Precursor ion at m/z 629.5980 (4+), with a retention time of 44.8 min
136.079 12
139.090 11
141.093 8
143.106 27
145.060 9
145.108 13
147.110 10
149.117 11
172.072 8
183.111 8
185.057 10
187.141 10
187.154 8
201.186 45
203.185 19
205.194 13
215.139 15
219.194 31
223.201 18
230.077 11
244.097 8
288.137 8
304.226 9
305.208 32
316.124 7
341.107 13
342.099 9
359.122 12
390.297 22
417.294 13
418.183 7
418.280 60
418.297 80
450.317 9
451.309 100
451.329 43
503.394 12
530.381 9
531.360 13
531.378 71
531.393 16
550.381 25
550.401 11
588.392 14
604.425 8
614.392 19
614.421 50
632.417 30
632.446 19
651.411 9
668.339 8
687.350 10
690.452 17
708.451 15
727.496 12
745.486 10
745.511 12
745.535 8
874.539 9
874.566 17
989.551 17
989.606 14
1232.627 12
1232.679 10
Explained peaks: 305.208 tag ion; 316.124 int GSGN; 390.297 a1; 418.297 b1; 451.309 y1; 503.394 a2; 531.378 b2; 550.381 y2; 604.425 a3; 614.421 b3-H2O; 632.417 b3; 690.452 y4-H2O; 708.451 y4; 727.496 b4-H2O; 745.511 b4; 874.566 b5; 1232.679 b8
Likeliest peptide: (+304.21)-LLTLEDNELGSGNFGTVK(+304.21)
Reliability: almost certain, 99%
Mods: an iTRAQ 8-plex tag on the N-terminus and an iTRAQ 8-plex tag on K18 | Calculated monoisotopic mass: 2514.3791 Da

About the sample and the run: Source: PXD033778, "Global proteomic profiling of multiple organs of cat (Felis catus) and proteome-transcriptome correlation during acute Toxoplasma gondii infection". Taxonomy: Felis catus. Sample conditions: time: 7 days post-infection. The peptides result from digestion with trypsin. Spectra were acquired on TripleTOF 5600.